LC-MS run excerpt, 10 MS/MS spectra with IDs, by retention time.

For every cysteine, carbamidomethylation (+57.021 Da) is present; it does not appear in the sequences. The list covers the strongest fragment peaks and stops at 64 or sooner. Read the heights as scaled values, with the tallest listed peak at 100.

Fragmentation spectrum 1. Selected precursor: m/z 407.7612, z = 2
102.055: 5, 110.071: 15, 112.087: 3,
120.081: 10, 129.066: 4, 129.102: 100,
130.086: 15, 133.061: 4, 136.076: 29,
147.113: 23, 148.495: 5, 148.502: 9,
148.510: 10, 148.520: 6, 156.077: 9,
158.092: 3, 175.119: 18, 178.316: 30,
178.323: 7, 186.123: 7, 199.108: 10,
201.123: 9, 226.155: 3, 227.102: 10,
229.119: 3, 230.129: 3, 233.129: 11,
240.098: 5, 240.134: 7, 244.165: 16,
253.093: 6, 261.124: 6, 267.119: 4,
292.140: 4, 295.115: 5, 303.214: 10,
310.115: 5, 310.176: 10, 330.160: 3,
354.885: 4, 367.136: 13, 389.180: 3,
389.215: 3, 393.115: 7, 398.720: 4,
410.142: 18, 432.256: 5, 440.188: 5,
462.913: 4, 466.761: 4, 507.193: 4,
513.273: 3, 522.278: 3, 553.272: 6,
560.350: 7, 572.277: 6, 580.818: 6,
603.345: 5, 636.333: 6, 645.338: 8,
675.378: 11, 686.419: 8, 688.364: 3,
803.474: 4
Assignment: KALLNAGK (highly likely, 90%)
Fragment assignments:
| m/z | ion |
|---|---|
| 129.102 | y1-H2O |
| 130.086 | y1-NH3 |
| 147.113 | y1 |
| 186.123 | y2-H2O |
| 389.215 | y4 |
| 686.419 | y7 |

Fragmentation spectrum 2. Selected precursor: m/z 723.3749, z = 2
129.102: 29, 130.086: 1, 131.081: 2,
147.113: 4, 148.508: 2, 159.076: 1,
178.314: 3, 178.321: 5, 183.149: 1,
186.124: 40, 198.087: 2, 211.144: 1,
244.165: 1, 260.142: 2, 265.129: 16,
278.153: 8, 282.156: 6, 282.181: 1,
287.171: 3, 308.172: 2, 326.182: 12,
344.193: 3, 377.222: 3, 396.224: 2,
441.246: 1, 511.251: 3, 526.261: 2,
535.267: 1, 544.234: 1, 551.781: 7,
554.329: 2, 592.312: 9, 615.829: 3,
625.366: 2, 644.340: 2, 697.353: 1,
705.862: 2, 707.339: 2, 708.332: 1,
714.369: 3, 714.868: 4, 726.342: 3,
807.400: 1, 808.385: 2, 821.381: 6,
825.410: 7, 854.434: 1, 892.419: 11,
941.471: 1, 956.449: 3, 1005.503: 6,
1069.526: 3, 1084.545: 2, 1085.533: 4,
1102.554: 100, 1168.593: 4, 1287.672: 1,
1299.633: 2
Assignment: GTGKPLANDSQVMK (almost certain, 99%)
Fragment assignments:
| m/z | ion |
|---|---|
| 129.102 | y1-H2O |
| 130.086 | y1-NH3 |
| 131.081 | a2 |
| 147.113 | y1 |
| 159.076 | b2 |
| 183.149 | internal-PL-CO |
| 186.124 | internal-GK |
| 198.087 | b3-H2O |
| 211.144 | internal-PL |
| 260.142 | y2-H2O |
| 278.153 | y2 |
| 282.181 | internal-PLA |
| 287.171 | internal-TGK |
| 326.182 | b4-H2O |
| 344.193 | b4 |
| 377.222 | y3 |
| 396.224 | internal-PLAN |
| 441.246 | b5 |
| 511.251 | internal-PLAND |
| 526.261 | b11-H2O^2+ |
| 535.267 | b11^2+ |
| 551.781 | y10^2+ |
| 554.329 | b6 |
| 592.312 | y5 |
| 615.829 | y11^2+ |
| 625.366 | b7 |
| 644.340 | y12^2+ |
| 707.339 | y6 |
| 714.369 | precursor-H2O^2+ |
| 714.868 | precursor-H2O^2+ iso1 |
| 821.381 | y7 |
| 854.434 | b9 |
| 892.419 | y8 |
| 941.471 | b10 |
| 1005.503 | y9 |
| 1069.526 | b11 |
| 1084.545 | y10-H2O |
| 1085.533 | y10-NH3 |
| 1102.554 | y10 |
| 1168.593 | b12 |
| 1287.672 | y12 |
| 1299.633 | b13 |

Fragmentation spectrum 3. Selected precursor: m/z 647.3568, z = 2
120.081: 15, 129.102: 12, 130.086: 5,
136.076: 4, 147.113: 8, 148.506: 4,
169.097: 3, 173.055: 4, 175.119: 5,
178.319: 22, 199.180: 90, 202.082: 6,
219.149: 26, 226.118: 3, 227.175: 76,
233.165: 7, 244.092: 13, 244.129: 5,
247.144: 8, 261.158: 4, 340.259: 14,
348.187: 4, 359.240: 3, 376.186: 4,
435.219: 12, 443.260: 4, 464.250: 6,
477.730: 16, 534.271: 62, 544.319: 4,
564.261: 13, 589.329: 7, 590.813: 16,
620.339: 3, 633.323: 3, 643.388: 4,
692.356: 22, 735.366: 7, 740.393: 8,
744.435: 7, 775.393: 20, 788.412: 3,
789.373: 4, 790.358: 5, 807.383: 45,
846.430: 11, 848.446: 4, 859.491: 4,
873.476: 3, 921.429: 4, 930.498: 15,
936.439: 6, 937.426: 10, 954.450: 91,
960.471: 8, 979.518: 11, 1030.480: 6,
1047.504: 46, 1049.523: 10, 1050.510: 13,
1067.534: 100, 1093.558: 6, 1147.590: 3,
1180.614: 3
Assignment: LIIFDKESSNK (almost certain, 99%)
Fragment assignments:
| m/z | ion |
|---|---|
| 120.081 | F immonium |
| 129.102 | y1-H2O |
| 130.086 | y1-NH3 |
| 147.113 | y1 |
| 199.180 | a2 |
| 202.082 | internal-SN |
| 227.175 | b2 |
| 244.129 | y2-NH3 |
| 261.158 | y2 |
| 340.259 | b3 |
| 348.187 | y3 |
| 376.186 | internal-IFD |
| 435.219 | y4 |
| 477.730 | y8^2+ |
| 534.271 | y9^2+ |
| 564.261 | y5 |
| 590.813 | y10^2+ |
| 692.356 | y6 |
| 789.373 | y7-H2O |
| 790.358 | y7-NH3 |
| 807.383 | y7 |
| 859.491 | b7 |
| 936.439 | y8-H2O |
| 937.426 | y8-NH3 |
| 954.450 | y8 |
| 1049.523 | y9-H2O |
| 1050.510 | y9-NH3 |
| 1067.534 | y9 |
| 1147.590 | b10 |
| 1180.614 | y10 |

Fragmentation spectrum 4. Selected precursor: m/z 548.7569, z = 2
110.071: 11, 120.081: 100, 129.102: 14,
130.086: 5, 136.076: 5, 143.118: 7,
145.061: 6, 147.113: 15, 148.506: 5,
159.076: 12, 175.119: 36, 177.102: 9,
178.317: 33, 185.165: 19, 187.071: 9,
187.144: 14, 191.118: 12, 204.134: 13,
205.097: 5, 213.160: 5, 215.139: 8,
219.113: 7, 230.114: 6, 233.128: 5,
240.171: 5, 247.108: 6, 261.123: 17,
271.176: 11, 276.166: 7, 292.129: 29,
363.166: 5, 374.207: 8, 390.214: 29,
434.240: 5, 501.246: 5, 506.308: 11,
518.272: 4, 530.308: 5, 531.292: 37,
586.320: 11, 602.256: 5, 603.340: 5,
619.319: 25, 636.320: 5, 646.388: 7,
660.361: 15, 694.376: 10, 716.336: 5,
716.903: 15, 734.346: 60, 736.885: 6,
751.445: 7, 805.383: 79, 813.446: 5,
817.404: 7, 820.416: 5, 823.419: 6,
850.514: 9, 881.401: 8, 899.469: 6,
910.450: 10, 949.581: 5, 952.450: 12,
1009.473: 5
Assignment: SGFADTQWGK (almost certain, 99%)
Fragment assignments:
| m/z | ion |
|---|---|
| 120.081 | F immonium |
| 129.102 | y1-H2O |
| 130.086 | y1-NH3 |
| 145.061 | b2 |
| 147.113 | y1 |
| 159.076 | internal-AD-CO |
| 177.102 | internal-GF-CO |
| 187.071 | internal-AD |
| 191.118 | internal-FA-CO |
| 204.134 | y2 |
| 205.097 | internal-GF |
| 219.113 | internal-FA |
| 230.114 | internal-TQ |
| 292.129 | b3 |
| 363.166 | b4 |
| 390.214 | y3 |
| 501.246 | y4-NH3 |
| 518.272 | y4 |
| 619.319 | y5 |
| 716.336 | y6-H2O |
| 734.346 | y6 |
| 805.383 | y7 |
| 952.450 | y8 |
| 1009.473 | y9 |

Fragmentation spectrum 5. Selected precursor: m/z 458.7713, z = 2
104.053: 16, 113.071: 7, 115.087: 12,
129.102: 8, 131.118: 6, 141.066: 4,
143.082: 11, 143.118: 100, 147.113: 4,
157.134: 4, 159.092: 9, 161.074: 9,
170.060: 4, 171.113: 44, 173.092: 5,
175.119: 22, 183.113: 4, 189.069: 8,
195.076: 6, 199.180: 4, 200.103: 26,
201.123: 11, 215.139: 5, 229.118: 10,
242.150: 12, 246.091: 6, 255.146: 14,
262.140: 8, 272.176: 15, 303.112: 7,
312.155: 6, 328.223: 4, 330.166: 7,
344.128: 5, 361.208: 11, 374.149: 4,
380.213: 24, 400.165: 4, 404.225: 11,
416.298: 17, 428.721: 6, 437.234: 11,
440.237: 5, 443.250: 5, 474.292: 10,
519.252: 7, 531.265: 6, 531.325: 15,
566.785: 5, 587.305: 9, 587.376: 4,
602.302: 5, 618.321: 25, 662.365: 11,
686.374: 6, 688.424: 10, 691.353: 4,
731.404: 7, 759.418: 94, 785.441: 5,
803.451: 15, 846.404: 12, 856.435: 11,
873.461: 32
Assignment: IDTLIVDK (highly likely, 90%)
Fragment assignments:
| m/z | ion |
|---|---|
| 129.102 | y1-H2O |
| 147.113 | y1 |
| 201.123 | a2 |
| 229.118 | b2 |
| 262.140 | y2 |
| 312.155 | b3-H2O |
| 330.166 | b3 |
| 361.208 | y3 |
| 443.250 | b4 |
| 474.292 | y4 |
| 587.376 | y5 |
| 688.424 | y6 |
| 785.441 | y7-H2O |
| 803.451 | y7 |
Further peaks fit a co-eluting peptide: AVAAGMNPMDLKR (3+), giving b2 171.113, y1 175.119, b3 242.150, y3 416.298, y4 531.325, y5 662.365, y6 759.418, y7 873.461

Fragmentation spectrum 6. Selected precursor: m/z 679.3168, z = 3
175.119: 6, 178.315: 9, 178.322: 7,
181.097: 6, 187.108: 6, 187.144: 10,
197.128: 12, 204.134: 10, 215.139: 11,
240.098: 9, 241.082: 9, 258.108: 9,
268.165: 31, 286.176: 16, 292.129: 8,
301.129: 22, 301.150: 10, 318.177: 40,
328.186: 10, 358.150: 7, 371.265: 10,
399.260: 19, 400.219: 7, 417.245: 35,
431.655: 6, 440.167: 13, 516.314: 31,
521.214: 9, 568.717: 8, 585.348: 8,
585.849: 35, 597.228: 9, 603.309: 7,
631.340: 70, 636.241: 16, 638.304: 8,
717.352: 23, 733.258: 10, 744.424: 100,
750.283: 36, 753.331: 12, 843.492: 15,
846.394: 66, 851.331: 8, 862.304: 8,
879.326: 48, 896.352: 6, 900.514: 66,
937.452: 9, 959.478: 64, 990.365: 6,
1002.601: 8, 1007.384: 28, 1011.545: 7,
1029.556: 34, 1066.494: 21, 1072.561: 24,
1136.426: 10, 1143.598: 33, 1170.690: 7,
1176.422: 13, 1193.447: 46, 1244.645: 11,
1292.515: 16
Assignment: YHGYDNEQEGVLDVVNGK (almost certain, 99%)
Fragment assignments:
| m/z | ion |
|---|---|
| 187.108 | y2-NH3 |
| 204.134 | y2 |
| 240.098 | internal-EQ-H2O |
| 258.108 | internal-EQ |
| 301.129 | b2 |
| 301.150 | y3-NH3 |
| 318.177 | y3 |
| 328.186 | internal-VLD |
| 358.150 | b3 |
| 400.219 | y4-NH3 |
| 417.245 | y4 |
| 431.655 | b7-NH3^2+ |
| 440.167 | b7^2+ |
| 516.314 | y5 |
| 521.214 | b4 |
| 568.717 | b9^2+ |
| 597.228 | b10^2+ |
| 631.340 | y6 |
| 636.241 | b5 |
| 733.258 | b6-NH3 |
| 744.424 | y7 |
| 750.283 | b6 |
| 843.492 | y8 |
| 851.331 | a7 |
| 862.304 | b7-NH3 |
| 879.326 | b7 |
| 900.514 | y9 |
| 990.365 | b8-NH3 |
| 1007.384 | b8 |
| 1011.545 | y10-H2O |
| 1029.556 | y10 |
| 1136.426 | b9 |
| 1176.422 | b10-NH3 |
| 1193.447 | b10 |
| 1292.515 | b11 |
Further peaks fit a co-eluting peptide: ITALIENGELER (2+), giving y1 175.119, b2 215.139, b3 286.176, b4 399.260, y5 603.309, y6 717.352, y7 846.394, y8 959.478, y9 1072.561, y10 1143.598, y11 1244.645

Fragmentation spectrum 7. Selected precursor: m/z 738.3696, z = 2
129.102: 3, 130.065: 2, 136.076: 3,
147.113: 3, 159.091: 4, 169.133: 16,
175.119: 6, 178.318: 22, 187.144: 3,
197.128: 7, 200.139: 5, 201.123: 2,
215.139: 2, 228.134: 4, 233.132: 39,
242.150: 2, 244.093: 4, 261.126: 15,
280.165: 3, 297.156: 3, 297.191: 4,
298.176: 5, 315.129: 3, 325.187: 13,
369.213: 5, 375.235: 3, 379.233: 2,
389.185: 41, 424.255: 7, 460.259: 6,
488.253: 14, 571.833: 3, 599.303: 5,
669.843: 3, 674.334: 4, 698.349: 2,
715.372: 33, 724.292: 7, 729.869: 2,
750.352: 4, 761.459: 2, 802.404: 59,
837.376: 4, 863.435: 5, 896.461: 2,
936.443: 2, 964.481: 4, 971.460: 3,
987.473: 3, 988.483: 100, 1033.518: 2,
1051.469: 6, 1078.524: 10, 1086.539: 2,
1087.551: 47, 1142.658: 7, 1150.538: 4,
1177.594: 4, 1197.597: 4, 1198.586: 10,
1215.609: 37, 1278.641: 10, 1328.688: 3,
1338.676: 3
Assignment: M[Oxidation]IQVWSPNETVR (almost certain, 99%)
Fragment assignments:
| m/z | ion |
|---|---|
| 159.091 | W immonium |
| 175.119 | y1 |
| 197.128 | b2-CH4SO |
| 200.139 | internal-QV-CO |
| 201.123 | internal-TV |
| 228.134 | internal-QV |
| 233.132 | a2 |
| 242.150 | internal-IQ |
| 244.093 | internal-NE |
| 261.126 | b2 |
| 325.187 | b3-CH4SO |
| 375.235 | y3 |
| 389.185 | b3 |
| 424.255 | b4-CH4SO |
| 460.259 | a4 |
| 488.253 | b4 |
| 599.303 | y10-H2O^2+ |
| 674.334 | b5 |
| 698.349 | y6-NH3 |
| 715.372 | y6 |
| 802.404 | y7 |
| 971.460 | y8-NH3 |
| 988.483 | y8 |
| 1087.551 | y9 |
| 1197.597 | y10-H2O |
| 1198.586 | y10-NH3 |
| 1215.609 | y10 |
| 1328.688 | y11 |

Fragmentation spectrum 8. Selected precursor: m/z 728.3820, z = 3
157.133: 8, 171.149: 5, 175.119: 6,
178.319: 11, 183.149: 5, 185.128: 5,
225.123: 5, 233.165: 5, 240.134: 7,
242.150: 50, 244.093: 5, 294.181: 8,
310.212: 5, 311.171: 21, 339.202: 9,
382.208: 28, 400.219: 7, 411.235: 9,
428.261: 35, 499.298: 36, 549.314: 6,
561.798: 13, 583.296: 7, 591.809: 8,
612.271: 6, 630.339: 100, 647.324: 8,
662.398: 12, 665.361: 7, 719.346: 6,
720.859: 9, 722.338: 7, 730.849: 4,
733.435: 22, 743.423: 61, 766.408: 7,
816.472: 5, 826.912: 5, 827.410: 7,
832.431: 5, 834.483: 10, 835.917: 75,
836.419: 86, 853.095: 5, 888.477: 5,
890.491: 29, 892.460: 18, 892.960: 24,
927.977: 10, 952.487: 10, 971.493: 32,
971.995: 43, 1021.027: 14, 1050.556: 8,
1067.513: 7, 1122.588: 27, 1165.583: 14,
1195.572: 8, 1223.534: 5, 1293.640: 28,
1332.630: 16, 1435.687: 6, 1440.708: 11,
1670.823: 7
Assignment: ALINHLATTDDQFIMAPGVR (almost certain, 99%)
Fragment assignments:
| m/z | ion |
|---|---|
| 157.133 | a2 |
| 175.119 | y1 |
| 185.128 | b2 |
| 244.093 | internal-DQ |
| 411.235 | y4-NH3 |
| 428.261 | y4 |
| 499.298 | y5 |
| 549.314 | b5 |
| 583.296 | b11^2+ |
| 630.339 | y6 |
| 647.324 | b12^2+ |
| 662.398 | b6 |
| 720.859 | b13^2+ |
| 733.435 | b7 |
| 743.423 | y7 |
| 816.472 | b8-H2O |
| 834.483 | b8 |
| 890.491 | y8 |
| 1050.556 | b10 |
| 1165.583 | b11 |
| 1293.640 | b12 |
| 1332.630 | y12-NH3 |
| 1440.708 | b13 |

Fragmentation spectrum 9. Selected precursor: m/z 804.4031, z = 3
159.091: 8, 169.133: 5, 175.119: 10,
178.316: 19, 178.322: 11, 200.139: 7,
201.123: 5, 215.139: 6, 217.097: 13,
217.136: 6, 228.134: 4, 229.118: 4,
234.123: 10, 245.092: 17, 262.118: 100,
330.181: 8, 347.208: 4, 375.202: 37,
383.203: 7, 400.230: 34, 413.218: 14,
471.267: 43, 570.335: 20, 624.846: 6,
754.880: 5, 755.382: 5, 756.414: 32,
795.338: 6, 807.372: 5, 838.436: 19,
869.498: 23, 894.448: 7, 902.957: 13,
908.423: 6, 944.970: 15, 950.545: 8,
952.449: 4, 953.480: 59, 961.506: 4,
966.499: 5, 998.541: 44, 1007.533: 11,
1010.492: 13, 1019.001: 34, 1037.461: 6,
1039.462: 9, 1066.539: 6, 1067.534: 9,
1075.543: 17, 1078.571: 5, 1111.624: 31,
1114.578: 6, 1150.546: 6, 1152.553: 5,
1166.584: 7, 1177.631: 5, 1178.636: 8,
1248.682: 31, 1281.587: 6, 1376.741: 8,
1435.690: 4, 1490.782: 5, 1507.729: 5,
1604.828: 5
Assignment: FNLMTEANNQHIELWVAPQR (almost certain, 99%)
Fragment assignments:
| m/z | ion |
|---|---|
| 159.091 | W immonium |
| 175.119 | y1 |
| 200.139 | internal-NL-CO |
| 228.134 | internal-NL |
| 234.123 | a2 |
| 245.092 | b2-NH3 |
| 262.118 | b2 |
| 347.208 | a3 |
| 375.202 | b3 |
| 383.203 | y3-NH3 |
| 400.230 | y3 |
| 471.267 | y4 |
| 570.335 | y5 |
| 624.846 | y10^2+ |
| 755.382 | y19^3+ |
| 756.414 | y6 |
| 807.372 | b7 |
| 838.436 | y14^2+ |
| 869.498 | y7 |
| 894.448 | y15-NH3^2+ |
| 902.957 | y15^2+ |
| 944.970 | y16-NH3^2+ |
| 953.480 | y16^2+ |
| 998.541 | y8 |
| 1010.492 | y17-NH3^2+ |
| 1019.001 | y17^2+ |
| 1066.539 | y18-H2O^2+ |
| 1075.543 | y18^2+ |
| 1111.624 | y9 |
| 1248.682 | y10 |
| 1376.741 | y11 |
| 1490.782 | y12 |
| 1604.828 | y13 |

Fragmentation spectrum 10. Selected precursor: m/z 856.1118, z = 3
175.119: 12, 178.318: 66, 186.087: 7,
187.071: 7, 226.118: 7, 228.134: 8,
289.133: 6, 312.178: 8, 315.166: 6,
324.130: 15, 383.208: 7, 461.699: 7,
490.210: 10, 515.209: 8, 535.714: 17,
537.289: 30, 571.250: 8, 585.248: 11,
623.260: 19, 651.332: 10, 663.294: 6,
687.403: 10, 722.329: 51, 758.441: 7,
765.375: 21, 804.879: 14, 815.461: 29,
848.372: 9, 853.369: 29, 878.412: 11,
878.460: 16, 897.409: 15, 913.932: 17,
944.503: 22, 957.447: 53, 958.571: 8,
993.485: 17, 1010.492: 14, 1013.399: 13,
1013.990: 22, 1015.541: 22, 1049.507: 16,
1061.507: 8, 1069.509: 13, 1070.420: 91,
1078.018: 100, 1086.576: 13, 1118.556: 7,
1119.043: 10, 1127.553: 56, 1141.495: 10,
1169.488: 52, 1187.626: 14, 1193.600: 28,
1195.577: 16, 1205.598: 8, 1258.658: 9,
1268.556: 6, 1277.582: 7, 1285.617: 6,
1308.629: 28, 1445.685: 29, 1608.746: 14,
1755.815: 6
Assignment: EAGEQPWVIGQIATAAEGAAQVELK (almost certain, 99%)
Fragment assignments:
| m/z | ion |
|---|---|
| 515.209 | b5 |
| 687.403 | y6 |
| 758.441 | y7 |
| 815.461 | y8 |
| 897.409 | b8 |
| 944.503 | y9 |
| 1010.492 | b9 |
| 1015.541 | y10 |
| 1049.507 | b10-H2O |
| 1086.576 | y11 |
| 1187.626 | y12 |
| 1195.577 | b11 |
| 1258.658 | y13 |
Further peaks fit a co-eluting peptide: DAHPMAVMCGVVGALSAFYHDSLDINNPQHR (4+), giving y1 175.119, b2 187.071, y2 312.178, b3 324.130, y4 537.289, b6 623.260, y5 651.332, b7 722.329, y6 765.375, b8 853.369, y7 878.460, y8 993.485, b9 1013.399, b10 1070.420, b11 1169.488, y10 1193.600, b12 1268.556, y11 1308.629, y12 1445.685, y13 1608.746, y14 1755.815

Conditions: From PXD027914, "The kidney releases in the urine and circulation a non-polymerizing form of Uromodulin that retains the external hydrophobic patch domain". The sample: organism: Homo sapiens; method: Orbitrap Fusion Lumos, trypsin digest, EThcD. Peptides were produced with trypsin as the protease. The fragmentation method was HCD.